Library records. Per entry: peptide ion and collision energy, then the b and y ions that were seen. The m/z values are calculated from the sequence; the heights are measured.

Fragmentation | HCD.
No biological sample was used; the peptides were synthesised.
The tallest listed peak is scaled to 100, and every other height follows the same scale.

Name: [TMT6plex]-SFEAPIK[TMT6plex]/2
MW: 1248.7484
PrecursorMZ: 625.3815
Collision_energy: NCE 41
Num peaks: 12
317.202 41 b1
376.276 67 y1
464.271 26 b2
489.360 9 y2
586.413 97 y3
593.313 100 b3
657.450 39 y4
664.350 63 b4
761.403 13 b5
786.492 10 y5
874.487 8 b6
933.561 9 y6

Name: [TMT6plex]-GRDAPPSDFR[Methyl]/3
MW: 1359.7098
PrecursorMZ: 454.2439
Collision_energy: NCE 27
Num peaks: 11
189.135 2 y1
279.664 12 b3^2+
315.182 6 b4^2+
336.203 51 y2
363.708 1 b5^2+
366.687 4 y6^2+
513.264 100 b8^2+
586.799 3 b9^2+
635.315 5 y5
732.367 4 y6
803.405 2 y7

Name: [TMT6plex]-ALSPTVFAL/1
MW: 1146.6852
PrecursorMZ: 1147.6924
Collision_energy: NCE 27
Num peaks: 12
301.207 16 b1
350.207 1 y3
414.291 43 b2
501.323 88 b3
598.376 1 b4
647.376 22 y6
699.424 31 b5
734.408 7 y7
798.492 100 b6
847.492 3 y8
945.561 79 b7
1016.598 64 b8

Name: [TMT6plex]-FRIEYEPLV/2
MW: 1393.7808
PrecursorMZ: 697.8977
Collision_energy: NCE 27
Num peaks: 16
118.086 2 y1
231.170 6 y2
328.223 39 y3
377.239 1 b1
388.237 7 b4^2+
457.266 2 y4
469.768 4 b5^2+
533.340 2 b2
534.290 63 b6^2+
582.816 50 b7^2+
639.358 100 b8^2+
646.424 1 b3
775.466 4 b4
938.530 3 b5
1067.572 30 b6
1277.709 2 b8

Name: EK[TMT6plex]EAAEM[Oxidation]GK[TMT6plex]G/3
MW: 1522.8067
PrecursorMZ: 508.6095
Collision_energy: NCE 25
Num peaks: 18
308.679 14 b3^2+
319.181 48 y4^2+
344.197 19 b4^2+
379.716 22 b5^2+
383.702 36 y5^2+
419.221 16 y6^2+
433.297 12 y2
444.237 34 b6^2+
454.739 9 y7^2+
490.319 100 y3
517.755 26 b7^2+
616.350 18 b3
637.354 54 y4
687.387 32 b4
758.425 34 b5
766.397 34 y5
837.434 12 y6
887.467 17 b6

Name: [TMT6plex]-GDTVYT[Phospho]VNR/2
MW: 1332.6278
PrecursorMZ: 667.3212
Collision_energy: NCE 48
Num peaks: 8
175.119 85 y1
287.192 12 b1
289.162 17 y2
388.230 12 y3
402.219 81 b2
503.266 100 b3
602.335 74 b4
765.398 18 b5

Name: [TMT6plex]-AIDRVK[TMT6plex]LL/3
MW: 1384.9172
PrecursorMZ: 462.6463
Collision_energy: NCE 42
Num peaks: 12
132.102 15 y1
245.186 11 y2
301.207 3 b1
343.213 37 b4^2+
392.748 4 b5^2+
414.291 54 b2
429.310 52 y5^2+
486.824 5 y6^2+
529.318 100 b3
602.444 38 y3
701.512 21 y4
784.488 19 b5

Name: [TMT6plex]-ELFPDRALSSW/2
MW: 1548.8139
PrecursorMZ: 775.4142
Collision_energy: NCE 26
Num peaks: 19
205.097 22 y1
292.129 27 y2
359.213 72 b1
379.161 9 y3
472.297 61 b2
492.245 2 y4
494.277 37 b6^2+
529.795 13 b7^2+
586.337 31 b8^2+
619.365 94 b3
629.853 31 b9^2+
673.369 67 b10^2+
719.383 100 y6
831.445 74 b5
931.463 54 y8
1078.532 36 y9
1191.616 38 y10
1258.699 5 b9
1345.731 3 b10

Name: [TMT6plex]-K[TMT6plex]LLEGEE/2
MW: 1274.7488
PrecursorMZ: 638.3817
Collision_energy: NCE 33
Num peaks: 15
148.060 8 y1
277.103 2 y2
334.124 3 y3
463.167 3 y4
471.823 92 b4^2+
500.334 25 b5^2+
564.855 100 b6^2+
576.251 1 y5
587.428 11 b1
689.335 2 y6
700.512 6 b2
813.596 6 b3
942.639 4 b4
999.660 2 b5
1128.703 2 b6

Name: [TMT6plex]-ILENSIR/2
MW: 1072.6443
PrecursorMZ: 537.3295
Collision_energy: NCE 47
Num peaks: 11
175.119 100 y1
288.203 12 y2
343.254 52 b1
375.235 8 y3
456.338 30 b2
489.278 23 y4
585.381 35 b3
618.321 5 y5
699.424 29 b4
731.405 14 y6
786.456 14 b5

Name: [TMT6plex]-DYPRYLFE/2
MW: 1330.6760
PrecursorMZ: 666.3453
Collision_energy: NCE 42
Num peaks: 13
148.060 13 y1
295.129 28 y2
345.197 100 b1
381.211 43 b4^2+
462.742 7 b5^2+
508.260 79 b2
519.284 6 b6^2+
571.276 1 y4
592.819 2 b7^2+
605.313 6 b3
727.377 5 y5
824.430 16 y6
987.493 47 y7